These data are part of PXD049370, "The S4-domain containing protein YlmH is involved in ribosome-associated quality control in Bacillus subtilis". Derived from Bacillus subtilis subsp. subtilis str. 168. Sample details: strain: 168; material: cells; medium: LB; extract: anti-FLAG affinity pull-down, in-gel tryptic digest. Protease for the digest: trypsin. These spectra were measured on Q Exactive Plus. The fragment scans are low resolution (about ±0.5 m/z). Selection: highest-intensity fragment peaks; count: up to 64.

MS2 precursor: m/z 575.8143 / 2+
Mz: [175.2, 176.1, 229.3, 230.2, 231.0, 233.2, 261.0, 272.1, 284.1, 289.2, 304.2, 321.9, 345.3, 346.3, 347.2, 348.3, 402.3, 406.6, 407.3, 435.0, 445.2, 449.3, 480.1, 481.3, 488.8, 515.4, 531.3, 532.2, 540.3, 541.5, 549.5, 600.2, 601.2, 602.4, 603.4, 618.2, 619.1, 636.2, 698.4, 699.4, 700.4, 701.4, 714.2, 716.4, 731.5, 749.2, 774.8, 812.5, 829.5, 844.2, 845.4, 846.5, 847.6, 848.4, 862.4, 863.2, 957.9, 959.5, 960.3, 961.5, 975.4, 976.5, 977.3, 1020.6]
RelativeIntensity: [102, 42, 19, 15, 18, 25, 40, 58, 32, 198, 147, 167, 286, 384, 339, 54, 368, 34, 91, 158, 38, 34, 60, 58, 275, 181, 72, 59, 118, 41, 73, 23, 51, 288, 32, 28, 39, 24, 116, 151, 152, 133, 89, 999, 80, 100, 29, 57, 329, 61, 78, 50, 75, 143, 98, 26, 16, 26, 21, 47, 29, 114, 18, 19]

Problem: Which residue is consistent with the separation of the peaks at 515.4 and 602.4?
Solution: Measured gap 87.0 versus residue mass 87.0: a match to serine (S).

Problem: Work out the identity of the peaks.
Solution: y2 at 289.2, y3 at 402.3, y4 at 515.4, y5 at 602.4, y6 at 716.4, y7 at 829.5, y8++ at 488.8, b6 at 636.2, b8 at 862.4, y2-NH3 at 272.1, y6-H2O at 698.4, y6-NH3 at 699.4, y7-NH3 at 812.5, b3-H2O at 304.2, b5-H2O at 531.3, b6-H2O at 618.2, b7-H2O at 731.5, b8-NH3 at 845.4, a4 at 407.3, y1 or b2 at 175.2, y8 or b9 at 976.5, y5 M+1 at 603.4, b8-NH3 M+1 at 846.5, b8 M+1 at 863.2

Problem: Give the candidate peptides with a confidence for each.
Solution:
#1 SSFINSLINR | firm, 99%